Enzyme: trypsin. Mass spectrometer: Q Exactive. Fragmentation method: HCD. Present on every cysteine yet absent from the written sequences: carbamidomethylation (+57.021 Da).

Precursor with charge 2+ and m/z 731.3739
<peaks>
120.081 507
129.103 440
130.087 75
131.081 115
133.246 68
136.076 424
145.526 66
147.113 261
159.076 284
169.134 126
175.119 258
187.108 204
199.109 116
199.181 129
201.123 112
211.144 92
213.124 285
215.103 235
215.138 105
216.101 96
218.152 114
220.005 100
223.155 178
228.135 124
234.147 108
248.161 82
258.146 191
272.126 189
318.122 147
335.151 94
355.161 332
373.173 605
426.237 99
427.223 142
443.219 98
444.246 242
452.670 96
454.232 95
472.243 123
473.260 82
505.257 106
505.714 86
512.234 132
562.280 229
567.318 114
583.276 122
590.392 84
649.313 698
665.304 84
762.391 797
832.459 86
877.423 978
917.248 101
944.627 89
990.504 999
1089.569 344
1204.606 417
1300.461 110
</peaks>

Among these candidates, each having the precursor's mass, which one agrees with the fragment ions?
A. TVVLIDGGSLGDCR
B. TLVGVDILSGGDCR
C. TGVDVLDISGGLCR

Pick C, TGVDVLDISGGLCR. Matched b and y ions by option: 3 for A, 4 for B and 14 for C.

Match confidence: confident
Fragment assignments: a2 = 131.08; b2 = 159.08; y1 = 175.12; int(VD-28) = 187.11; int(IS) = 201.12; int(VD) = 215.10; int(GGL) = 228.14; b3 = 258.15; int(GVD) = 272.13; y2-17 = 318.12; y2 = 335.15; b4-18 = 355.16; b4 = 373.17; a5 = 444.25; b5-18 = 454.23; b5 = 472.24; y4 = 505.26; y5 = 562.28; b6-18 = 567.32; y6 = 649.31; y7 = 762.39; y8 = 877.42; y9 = 990.50; y10 = 1089.57; y11 = 1204.61